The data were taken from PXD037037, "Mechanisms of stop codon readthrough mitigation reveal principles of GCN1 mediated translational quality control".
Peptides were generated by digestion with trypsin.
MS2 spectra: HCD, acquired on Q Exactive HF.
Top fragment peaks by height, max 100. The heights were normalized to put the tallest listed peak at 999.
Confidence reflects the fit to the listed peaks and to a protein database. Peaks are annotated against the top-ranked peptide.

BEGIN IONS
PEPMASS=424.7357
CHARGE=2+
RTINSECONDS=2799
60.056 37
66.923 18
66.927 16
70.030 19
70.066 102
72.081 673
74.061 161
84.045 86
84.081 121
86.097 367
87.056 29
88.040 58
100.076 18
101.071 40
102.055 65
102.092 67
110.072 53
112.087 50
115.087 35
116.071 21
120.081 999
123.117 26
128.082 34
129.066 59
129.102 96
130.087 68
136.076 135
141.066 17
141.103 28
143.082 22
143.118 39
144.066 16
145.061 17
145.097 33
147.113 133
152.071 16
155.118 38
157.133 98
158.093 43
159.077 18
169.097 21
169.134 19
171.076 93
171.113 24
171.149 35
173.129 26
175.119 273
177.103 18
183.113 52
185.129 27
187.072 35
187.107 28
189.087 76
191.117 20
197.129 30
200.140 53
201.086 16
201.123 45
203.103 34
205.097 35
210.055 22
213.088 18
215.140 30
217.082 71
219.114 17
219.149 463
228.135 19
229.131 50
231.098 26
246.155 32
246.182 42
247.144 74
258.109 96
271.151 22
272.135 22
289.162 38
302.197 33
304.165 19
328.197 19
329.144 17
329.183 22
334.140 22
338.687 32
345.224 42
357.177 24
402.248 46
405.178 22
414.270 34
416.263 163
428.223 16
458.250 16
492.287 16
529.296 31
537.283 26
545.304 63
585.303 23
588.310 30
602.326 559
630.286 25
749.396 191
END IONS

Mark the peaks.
{"y1 +R": 175.119, "y2 +A": 246.155, "y3 +V": 345.224, "y4 +A": 416.263, "y5 +E": 545.304, "y6 +G": 602.326, "y7 +F": 749.396, "b2 +VF": 247.144, "b3 +G": 304.165, "y1-NH3": 158.093, "y3-NH3": 328.197, "b2-H2O": 229.131, "b6-H2O": 585.303, "a2": 219.149, "internal-AV-CO": 143.118, "internal-GE-CO": 159.077, "internal-AV": 171.113, "internal-FG-CO": 177.103, "internal-GE": 187.072, "internal-EA": 201.086, "internal-FG": 205.097, "internal-GEA": 258.109, "internal-FGE": 334.140, "internal-GEAV": 357.177, "internal-FGEA": 405.178, "V immonium": 72.081, "E-H2O immonium": 84.045, "E immonium": 102.055, "R-NH3 immonium": 112.087, "F immonium": 120.081}

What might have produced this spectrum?
VFGEAVAR
Reliability: near certain, 99%

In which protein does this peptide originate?
Endoplasmic reticulum resident protein 44.2 (erp-44.2, Q17688, Caenorhabditis elegans), residues 270 to 277.

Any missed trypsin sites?
Missed cleavages: none.

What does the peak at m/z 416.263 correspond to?
Ion y4 is the peak at m/z 416.263: the last 4 residues (AVAR), charge 1+.

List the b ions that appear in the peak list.
b2 and b3.